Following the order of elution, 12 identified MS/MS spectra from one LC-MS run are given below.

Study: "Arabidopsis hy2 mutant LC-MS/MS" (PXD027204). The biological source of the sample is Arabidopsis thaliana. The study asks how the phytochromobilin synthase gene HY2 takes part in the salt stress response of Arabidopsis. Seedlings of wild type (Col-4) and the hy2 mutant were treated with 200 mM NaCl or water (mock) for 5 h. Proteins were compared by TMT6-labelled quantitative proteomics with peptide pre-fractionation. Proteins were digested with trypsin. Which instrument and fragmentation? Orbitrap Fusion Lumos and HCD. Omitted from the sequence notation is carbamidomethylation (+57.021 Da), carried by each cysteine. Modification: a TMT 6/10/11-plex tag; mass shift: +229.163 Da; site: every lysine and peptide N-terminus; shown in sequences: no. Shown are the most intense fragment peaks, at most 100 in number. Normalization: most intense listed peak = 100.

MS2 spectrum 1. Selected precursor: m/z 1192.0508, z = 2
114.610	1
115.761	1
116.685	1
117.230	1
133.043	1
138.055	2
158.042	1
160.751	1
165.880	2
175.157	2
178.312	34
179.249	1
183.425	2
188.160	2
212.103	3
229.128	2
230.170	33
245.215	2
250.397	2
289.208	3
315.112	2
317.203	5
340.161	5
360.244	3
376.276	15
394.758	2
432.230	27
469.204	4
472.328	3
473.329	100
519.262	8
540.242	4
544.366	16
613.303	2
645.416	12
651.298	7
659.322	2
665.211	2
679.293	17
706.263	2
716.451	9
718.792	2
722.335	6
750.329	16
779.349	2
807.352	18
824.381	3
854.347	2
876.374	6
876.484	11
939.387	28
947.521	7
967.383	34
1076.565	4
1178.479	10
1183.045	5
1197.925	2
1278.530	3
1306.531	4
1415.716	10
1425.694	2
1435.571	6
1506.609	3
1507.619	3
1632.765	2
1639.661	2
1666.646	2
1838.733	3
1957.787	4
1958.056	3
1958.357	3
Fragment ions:
ion	m/z
y1	376.276
y2	473.329
y3	544.366
y4	645.416
y5	716.451
y6	876.484
y7	947.521
y8	1076.565
y11	1415.716
y13	1632.765
b1	317.203
b2	432.230
b3	519.262
b4	679.293
b5	750.329
b6	807.352
b7	967.383
b9	1178.479
b10	1306.531
b11	1435.571
b12	1506.609
b13	1666.646
b15	1838.733
a1	289.208
a4	651.298
a5	722.335
a7	939.387
parent-NH3++	1183.045
PN internal	212.103
GCP internal	315.112
PNQ internal	340.161
PNQE internal	469.204
PNQEA internal	540.242
C(cam) immonium	133.043
tag ion	230.170
b12 iso1	1507.619
Peptide call: SDSCAGCPNQEACATAPK via the M+1 peak
Confidence: confident, 99%

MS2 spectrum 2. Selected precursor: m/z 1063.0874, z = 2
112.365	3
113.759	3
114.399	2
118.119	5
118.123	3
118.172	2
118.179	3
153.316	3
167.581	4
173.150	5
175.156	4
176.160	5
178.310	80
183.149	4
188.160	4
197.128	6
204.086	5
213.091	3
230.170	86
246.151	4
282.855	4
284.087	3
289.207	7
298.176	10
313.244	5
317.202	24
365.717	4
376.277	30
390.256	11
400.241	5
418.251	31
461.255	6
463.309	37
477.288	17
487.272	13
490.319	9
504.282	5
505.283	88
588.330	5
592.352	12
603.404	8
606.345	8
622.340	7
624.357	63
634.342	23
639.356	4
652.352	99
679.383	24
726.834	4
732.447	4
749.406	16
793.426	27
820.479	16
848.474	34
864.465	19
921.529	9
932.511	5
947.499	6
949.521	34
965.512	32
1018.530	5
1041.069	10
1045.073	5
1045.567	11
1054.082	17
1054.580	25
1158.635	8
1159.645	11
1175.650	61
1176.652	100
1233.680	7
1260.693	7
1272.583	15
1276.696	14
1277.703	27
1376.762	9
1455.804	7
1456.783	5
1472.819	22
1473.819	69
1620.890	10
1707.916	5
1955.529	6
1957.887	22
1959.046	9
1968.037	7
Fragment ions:
ion	m/z
y1	376.277
y2	463.309
y3	592.352
y4	679.383
y5	793.426
y6	864.465
y7	965.512
y9	1175.650
y9++	588.330
y10	1276.696
y12	1472.819
b1	317.202
b2	418.251
b3	505.283
b4	652.352
b5	749.406
b6	848.474
b7	949.521
y7-H2O	947.499
y12-NH3	1455.804
b2-H2O	400.241
b3-H2O	487.272
b4-H2O	634.342
a1	289.207
a2	390.256
a3	477.288
a4	624.357
a6	820.479
a7	921.529
parent-NH3++	1054.082
PV internal	197.128
PVT internal	298.176
tag ion	230.170
parent-NH3++ iso1	1054.580
y9 iso1	1176.652
y10 iso1	1277.703
y12 iso1	1473.819
Peptide call: STSFPVTPITANSESK via the M+1 peak
Confidence: confident, 99%

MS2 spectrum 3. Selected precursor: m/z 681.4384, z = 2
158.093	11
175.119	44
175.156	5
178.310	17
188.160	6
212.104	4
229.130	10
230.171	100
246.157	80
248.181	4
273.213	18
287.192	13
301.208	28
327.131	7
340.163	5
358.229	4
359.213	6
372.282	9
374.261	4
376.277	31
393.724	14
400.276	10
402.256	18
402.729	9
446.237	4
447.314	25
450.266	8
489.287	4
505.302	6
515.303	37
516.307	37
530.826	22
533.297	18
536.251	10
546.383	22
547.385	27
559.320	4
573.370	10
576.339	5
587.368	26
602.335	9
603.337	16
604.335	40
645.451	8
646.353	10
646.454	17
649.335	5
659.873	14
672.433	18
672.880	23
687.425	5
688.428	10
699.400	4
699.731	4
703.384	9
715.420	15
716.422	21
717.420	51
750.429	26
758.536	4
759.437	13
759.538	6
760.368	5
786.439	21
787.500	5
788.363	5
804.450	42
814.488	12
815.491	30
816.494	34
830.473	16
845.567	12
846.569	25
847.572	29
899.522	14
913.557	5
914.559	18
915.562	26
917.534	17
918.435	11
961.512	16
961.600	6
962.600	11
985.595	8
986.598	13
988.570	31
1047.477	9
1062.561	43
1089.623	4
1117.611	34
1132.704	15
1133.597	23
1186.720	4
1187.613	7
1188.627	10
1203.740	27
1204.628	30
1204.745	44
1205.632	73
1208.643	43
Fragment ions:
ion	m/z
y1	376.277
y2	447.314
y3	546.383
y4	645.451
y5	758.536
y6	845.567
b1	287.192
b2	400.276
b3	515.303
b4	602.335
b5	715.420
b6	814.488
b7	913.557
a2	372.282
a5	687.425
tag ion	230.171
b3 iso1	516.307
y3 iso1	547.385
b4 iso1	603.337
b4 iso2	604.335
y4 iso1	646.454
a5 iso1	688.428
b5 iso1	716.422
b5 iso2	717.420
y5 iso1	759.538
b6 iso1	815.491
b6 iso2	816.494
y6 iso1	846.569
y6 iso2	847.572
b7 iso1	914.559
b7 iso2	915.562
Peptide call: GIDSLVVAK via the M+2 peak
Confidence: fairly confident, 90%

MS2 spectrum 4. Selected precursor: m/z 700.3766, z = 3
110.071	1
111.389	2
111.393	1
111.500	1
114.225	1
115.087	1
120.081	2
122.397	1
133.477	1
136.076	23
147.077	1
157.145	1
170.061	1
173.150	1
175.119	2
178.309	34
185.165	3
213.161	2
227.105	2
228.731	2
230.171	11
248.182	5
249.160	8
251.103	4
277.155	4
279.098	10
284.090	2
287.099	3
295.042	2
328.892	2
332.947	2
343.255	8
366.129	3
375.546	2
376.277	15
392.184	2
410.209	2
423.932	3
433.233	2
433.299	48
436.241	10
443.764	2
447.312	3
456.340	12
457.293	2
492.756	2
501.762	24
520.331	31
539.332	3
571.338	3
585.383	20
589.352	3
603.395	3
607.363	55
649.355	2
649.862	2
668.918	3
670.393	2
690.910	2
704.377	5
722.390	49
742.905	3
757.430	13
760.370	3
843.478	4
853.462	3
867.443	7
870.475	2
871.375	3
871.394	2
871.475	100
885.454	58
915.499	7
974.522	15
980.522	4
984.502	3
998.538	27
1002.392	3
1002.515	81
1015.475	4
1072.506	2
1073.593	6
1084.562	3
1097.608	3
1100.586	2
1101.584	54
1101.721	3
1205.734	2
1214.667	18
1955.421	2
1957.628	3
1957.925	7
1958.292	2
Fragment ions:
ion	m/z
y1	376.277
y2	433.299
y3	520.331
y4	607.363
y5	722.390
y6	885.454
y7	998.538
y8	1097.608
b1	343.255
b2	456.340
b3	585.383
b5	757.430
b6	871.475
b7	1002.515
b8	1101.584
b9	1214.667
y4-H2O	589.352
y5-H2O	704.377
y6-H2O	867.443
y7-H2O	980.522
b6-H2O	853.462
b7-H2O	984.502
b8-NH3	1084.562
a6	843.478
a7	974.522
a8	1073.593
VI-CO internal	185.165
VI internal	213.161
IY-CO internal	249.160
YD-CO internal	251.103
IY internal	277.155
YD internal	279.098
N(+0.98)GN internal	287.099
YDS internal	366.129
IYD internal	392.184
Y immonium	136.076
tag ion	230.171
Peptide call: ILEN(+0.98)GNMVIYDSSGK
Confidence: fairly confident, 95%

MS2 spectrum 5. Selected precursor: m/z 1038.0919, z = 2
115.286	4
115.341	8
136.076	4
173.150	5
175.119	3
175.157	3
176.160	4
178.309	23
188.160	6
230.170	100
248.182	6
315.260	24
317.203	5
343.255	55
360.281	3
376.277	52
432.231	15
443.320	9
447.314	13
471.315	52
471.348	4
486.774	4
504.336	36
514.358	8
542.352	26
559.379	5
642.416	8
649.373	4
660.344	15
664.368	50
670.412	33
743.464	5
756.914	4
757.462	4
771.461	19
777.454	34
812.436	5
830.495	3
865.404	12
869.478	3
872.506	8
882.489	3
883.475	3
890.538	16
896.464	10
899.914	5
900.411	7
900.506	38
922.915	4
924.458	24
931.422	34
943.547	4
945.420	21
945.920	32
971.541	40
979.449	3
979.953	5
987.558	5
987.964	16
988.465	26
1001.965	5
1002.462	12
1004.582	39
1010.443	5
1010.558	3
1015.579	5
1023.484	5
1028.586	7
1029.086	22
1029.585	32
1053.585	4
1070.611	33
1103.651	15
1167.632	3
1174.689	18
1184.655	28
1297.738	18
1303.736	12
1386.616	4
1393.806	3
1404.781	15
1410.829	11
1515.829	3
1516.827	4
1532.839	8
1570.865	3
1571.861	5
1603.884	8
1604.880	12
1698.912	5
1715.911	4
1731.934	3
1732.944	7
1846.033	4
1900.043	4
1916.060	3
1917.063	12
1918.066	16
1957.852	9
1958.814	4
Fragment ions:
ion	m/z
y1	376.277
y2	447.314
y3	504.336
y4	664.368
y5	777.454
y6	890.538
y7	1004.582
y8	1103.651
y9	1174.689
y10	1303.736
y11	1404.781
y12	1532.839
y13	1603.884
y14	1731.934
b1	343.255
b2	471.315
b3	542.352
b4	670.412
b5	771.461
b6	900.506
b7	971.541
b8	1070.611
b9	1184.655
b10	1297.738
b11	1410.829
b12	1570.865
b14	1698.912
y7-NH3	987.558
b6-H2O	882.489
b6-NH3	883.475
b8-NH3	1053.585
b9-NH3	1167.632
b11-NH3	1393.806
a1	315.260
a2	443.320
a3	514.358
a4	642.416
a5	743.464
a6	872.506
a7	943.547
parent-H2O++	1028.586
parent-NH3++	1029.086
tag ion	230.170
parent-NH3++ iso1	1029.585
b12 iso1	1571.861
y13 iso1	1604.880
y14 iso1	1732.944
Peptide call: LQAQTEAVNLLCGAK via the M+1 peak
Confidence: confident, 99%

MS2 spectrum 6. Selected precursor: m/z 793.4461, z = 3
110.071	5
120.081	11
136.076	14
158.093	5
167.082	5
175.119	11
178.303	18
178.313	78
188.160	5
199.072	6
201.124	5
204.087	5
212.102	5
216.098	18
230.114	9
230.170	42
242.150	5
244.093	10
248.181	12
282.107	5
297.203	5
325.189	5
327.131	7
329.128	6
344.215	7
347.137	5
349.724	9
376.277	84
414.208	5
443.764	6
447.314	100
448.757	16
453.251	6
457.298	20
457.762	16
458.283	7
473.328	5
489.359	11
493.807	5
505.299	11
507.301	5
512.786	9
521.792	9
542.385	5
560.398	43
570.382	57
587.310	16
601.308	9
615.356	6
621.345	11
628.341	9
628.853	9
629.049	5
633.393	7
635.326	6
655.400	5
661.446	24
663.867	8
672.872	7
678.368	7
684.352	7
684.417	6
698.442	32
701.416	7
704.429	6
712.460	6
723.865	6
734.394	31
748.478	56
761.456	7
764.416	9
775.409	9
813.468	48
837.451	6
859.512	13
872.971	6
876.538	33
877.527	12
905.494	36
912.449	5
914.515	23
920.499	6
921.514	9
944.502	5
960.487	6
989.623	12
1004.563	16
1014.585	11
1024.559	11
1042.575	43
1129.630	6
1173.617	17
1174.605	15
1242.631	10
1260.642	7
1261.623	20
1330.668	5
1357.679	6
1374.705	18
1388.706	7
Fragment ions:
ion	m/z
y1	376.277
y2	447.314
y3	560.398
y4	661.446
y5	748.478
y6	876.538
y7	989.623
b1	344.215
b2	457.298
b3	570.382
b4	698.442
b5	813.468
b6	914.515
b7	1042.575
b8	1173.617
b9	1260.642
b10	1388.706
y6-NH3	859.512
b7-H2O	1024.559
b9-H2O	1242.631
a3	542.385
a7	1014.585
TQ-H2O internal	212.102
SQ internal	216.098
TQ internal	230.114
IQ internal	242.150
QD internal	244.093
QMS-H2O internal	329.128
QMS internal	347.137
tag ion	230.170
Peptide call: NLIQDTQMSQLQSTLAK via the M+1 peak
Confidence: confident, 99%

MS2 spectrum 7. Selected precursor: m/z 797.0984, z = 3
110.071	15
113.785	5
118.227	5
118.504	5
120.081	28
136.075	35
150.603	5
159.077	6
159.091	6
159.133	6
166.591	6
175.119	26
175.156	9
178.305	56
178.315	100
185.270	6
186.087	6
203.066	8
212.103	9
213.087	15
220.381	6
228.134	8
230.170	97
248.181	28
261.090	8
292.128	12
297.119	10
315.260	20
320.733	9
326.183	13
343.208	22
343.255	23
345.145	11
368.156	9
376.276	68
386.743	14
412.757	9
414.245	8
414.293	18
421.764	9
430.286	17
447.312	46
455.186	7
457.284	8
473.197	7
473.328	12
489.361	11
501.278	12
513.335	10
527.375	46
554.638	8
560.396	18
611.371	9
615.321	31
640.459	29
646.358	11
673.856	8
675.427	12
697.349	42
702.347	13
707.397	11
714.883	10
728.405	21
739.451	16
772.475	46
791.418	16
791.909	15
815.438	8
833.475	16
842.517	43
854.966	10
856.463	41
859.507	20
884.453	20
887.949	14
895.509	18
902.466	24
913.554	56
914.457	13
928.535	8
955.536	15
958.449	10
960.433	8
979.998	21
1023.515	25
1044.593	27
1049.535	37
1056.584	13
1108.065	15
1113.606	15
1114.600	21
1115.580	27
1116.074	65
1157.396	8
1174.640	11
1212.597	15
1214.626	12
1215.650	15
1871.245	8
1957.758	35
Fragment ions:
ion	m/z
y1	175.119
y3	343.208
y4	414.245
y5	501.278
y6	615.321
y7	728.405
y8	856.463
y9	955.536
y10	1056.584
y11	1113.606
b2	414.293
b3	527.375
b4	640.459
b6	842.517
b7	913.554
b8	1044.593
y3-NH3	326.183
tag ion	230.170
Peptide call: AILISDAMETGTVQINSAPAR via the M+2 peak
Confidence: confident, 98%

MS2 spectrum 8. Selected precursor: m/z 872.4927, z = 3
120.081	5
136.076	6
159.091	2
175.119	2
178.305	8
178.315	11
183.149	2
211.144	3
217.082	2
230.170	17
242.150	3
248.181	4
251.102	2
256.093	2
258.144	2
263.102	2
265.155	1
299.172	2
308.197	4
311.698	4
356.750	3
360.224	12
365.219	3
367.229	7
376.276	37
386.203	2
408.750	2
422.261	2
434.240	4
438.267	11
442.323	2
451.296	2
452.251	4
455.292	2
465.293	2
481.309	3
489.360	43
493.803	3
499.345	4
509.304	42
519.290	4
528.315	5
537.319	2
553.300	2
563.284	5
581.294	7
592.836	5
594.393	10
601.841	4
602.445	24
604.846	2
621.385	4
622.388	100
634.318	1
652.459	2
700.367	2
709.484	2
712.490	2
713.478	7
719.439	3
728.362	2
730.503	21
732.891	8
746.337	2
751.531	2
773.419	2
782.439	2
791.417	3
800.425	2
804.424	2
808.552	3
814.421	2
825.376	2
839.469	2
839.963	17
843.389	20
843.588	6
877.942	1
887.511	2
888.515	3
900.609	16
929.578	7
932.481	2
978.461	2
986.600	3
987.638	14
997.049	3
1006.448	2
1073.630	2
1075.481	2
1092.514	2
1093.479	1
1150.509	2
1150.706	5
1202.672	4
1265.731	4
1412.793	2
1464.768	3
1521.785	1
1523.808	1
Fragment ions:
ion	m/z
y1	376.276
y2	489.360
y3	602.445
y4	730.503
y5	843.588
y6	900.609
y7	987.638
y8	1150.706
y9	1265.731
y10	1412.793
y16++	997.049
b1	367.229
b2	438.267
b3	509.304
b4	622.388
b4++	311.698
b5	719.439
b5++	360.224
b6++	408.750
b7	929.578
b7++	465.293
b8	986.600
b8++	493.803
b9	1073.630
b9++	537.319
b10	1202.672
b10++	601.841
b12	1464.768
b12++	732.891
b13++	814.421
y4-H2O	712.490
y4-NH3	713.478
b9-H2O++	528.315
b10-H2O++	592.836
a3	481.309
a4	594.393
LP-CO internal	183.149
LP internal	211.144
SE internal	217.082
LQ internal	242.150
YS internal	251.102
LGS internal	258.144
FD internal	263.102
GLQ internal	299.172
LPP internal	308.197
PPLG internal	365.219
SGLQ internal	386.203
PPLGS internal	452.251
PPLGSE internal	581.294
F immonium	120.081
Y immonium	136.076
tag ion	230.170
Peptide call: HAALPPLGSEFDYSGLQIIK via the M+1 peak
Confidence: confident, 99%

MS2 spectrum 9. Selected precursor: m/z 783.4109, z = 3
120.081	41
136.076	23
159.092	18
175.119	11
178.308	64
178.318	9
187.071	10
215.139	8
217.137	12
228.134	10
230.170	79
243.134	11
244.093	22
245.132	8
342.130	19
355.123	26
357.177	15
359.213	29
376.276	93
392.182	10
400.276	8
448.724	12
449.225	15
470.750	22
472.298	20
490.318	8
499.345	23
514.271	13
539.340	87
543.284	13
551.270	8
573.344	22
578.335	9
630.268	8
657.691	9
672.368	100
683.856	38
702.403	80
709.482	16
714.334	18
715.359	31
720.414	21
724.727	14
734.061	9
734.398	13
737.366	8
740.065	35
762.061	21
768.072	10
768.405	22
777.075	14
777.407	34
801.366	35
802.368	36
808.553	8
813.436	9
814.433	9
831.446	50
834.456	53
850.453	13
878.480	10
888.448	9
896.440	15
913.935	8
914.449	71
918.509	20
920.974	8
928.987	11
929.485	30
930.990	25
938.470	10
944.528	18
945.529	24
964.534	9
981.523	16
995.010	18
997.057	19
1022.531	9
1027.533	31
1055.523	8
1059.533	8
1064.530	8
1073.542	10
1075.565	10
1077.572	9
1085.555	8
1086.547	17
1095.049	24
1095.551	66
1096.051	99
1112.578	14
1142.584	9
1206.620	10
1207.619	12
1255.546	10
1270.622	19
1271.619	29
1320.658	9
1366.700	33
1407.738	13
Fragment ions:
ion	m/z
y1	376.276
y2	539.340
y3	702.403
y4	831.446
y5	944.528
y6	1075.565
b3	551.270
b4	714.334
b5	801.366
b6	914.449
b7	1027.533
b10	1270.622
y4-H2O	813.436
b5-CH4SO	737.366
b6-CH4SO	850.453
b6-H2O	896.440
b9-CH4SO	1077.572
b10-CH4SO	1206.620
IGG internal	228.134
GGE internal	244.093
IGGE internal	357.177
Y immonium	136.076
tag ion	230.170
b5 iso1	802.368
y4-H2O iso1	814.433
y5 iso1	945.529
b10-CH4SO iso1	1207.619
b10 iso1	1271.619
Peptide call: SM(+15.99)SYSIIGGEMLEYYK via the M+3 peak
Confidence: fairly confident, 90%

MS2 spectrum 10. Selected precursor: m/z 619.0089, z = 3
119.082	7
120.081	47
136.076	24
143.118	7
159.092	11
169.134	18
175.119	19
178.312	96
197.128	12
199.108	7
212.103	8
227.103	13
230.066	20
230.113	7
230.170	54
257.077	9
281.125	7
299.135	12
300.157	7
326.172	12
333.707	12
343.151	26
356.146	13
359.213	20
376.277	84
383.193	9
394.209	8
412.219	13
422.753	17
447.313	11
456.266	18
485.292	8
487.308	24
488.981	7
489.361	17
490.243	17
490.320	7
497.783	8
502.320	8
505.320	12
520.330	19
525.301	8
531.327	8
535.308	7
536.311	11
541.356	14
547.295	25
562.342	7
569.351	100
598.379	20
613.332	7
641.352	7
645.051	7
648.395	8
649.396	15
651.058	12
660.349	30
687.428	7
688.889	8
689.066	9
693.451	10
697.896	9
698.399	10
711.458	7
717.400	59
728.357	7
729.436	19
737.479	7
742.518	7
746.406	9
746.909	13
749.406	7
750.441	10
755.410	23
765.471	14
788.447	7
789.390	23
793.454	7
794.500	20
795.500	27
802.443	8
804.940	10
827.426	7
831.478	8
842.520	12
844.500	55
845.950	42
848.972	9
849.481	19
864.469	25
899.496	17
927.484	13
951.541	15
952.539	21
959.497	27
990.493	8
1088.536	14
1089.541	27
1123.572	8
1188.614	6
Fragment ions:
ion	m/z
y1	175.119
y3	490.243
y5	660.349
y6	789.390
y8	959.497
y9	1088.536
b1	359.213
b2	456.266
b3	569.351
b5	765.471
b7	951.541
b4-H2O	648.395
a3	541.356
a5	737.479
W immonium	159.092
tag ion	230.170
b4-H2O iso1	649.396
b7 iso1	952.539
y9 iso1	1089.541
Peptide call: EPIPVEGLEGLWER via the M+2 peak
Confidence: confident, 99%

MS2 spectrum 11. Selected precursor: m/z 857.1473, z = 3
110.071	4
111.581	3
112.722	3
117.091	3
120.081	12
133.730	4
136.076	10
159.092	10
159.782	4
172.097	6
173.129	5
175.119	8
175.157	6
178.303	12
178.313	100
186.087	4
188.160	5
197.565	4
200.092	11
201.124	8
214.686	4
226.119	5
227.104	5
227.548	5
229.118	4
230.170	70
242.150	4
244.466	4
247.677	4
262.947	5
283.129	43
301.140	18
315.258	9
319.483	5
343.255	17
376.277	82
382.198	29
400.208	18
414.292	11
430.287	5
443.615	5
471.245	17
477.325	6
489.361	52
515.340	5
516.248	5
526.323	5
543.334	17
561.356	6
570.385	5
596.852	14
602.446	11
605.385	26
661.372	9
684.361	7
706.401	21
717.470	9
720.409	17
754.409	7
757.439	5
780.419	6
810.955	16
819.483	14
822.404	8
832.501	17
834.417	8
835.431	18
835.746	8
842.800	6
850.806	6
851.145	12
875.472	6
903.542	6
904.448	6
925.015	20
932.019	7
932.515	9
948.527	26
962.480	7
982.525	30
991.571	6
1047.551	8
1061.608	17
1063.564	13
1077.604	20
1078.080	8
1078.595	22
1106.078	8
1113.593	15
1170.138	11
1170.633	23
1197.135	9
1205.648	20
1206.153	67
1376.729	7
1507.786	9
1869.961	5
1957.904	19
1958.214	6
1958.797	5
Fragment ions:
ion	m/z
y1	376.277
y2	477.325
y3	605.385
y4	720.409
y5	835.431
y6++	596.852
y7++	661.372
y8++	754.409
y9++	810.955
y10++	875.472
y11++	932.019
y13++	1078.080
y14++	1113.593
b1	343.255
b2	414.292
b3	543.334
b4	706.401
b5	819.483
b6	948.527
b7	1061.608
b9	1376.729
b11++	925.015
b12++	982.525
a1	315.258
a3	515.340
parent-H2O+++	850.806
parent-NH3+++	851.145
Y immonium	136.076
W immonium	159.092
tag ion	230.170
y11++ iso1	932.515
Peptide call: LAEYLELWEKDDQTK via the M+1 peak
Confidence: confident, 99%

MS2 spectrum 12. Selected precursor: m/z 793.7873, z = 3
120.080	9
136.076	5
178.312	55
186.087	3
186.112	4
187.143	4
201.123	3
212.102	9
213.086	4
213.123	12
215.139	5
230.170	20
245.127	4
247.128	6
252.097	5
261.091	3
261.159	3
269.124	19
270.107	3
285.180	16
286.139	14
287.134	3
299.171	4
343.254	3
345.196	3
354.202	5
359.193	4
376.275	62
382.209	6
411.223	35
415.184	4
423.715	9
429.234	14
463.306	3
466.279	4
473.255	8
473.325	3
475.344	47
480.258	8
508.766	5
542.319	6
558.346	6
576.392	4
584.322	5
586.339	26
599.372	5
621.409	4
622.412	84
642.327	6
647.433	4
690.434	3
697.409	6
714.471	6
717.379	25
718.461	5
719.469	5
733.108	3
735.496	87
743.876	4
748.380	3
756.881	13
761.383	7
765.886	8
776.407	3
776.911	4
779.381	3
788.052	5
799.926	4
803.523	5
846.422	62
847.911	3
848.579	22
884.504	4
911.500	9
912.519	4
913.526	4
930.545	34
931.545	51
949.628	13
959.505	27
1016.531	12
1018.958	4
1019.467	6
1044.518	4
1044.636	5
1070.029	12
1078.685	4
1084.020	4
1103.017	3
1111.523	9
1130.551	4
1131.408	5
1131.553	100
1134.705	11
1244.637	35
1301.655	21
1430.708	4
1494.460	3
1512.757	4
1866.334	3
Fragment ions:
ion	m/z
y1	376.275
y2	475.344
y3	622.412
y4	735.496
y5	848.579
y6	949.628
y8	1134.705
b1	345.196
b2	473.255
b3	586.339
b4	717.379
b5	846.422
b6	959.505
b7	1016.531
b8	1131.553
b9	1244.637
b10	1301.655
b12-H2O	1512.757
a3	558.346
GQ internal	186.087
TI-CO internal	187.143
TI internal	215.139
ME internal	261.091
IF internal	261.159
GQT-H2O internal	269.124
LGD internal	286.139
GQT internal	287.134
IGQ internal	299.171
ELGD internal	415.184
F immonium	120.080
tag ion	230.170
Peptide call: DQIMELGDIGQTIIFVK via the M+1 peak
Confidence: confident, 99%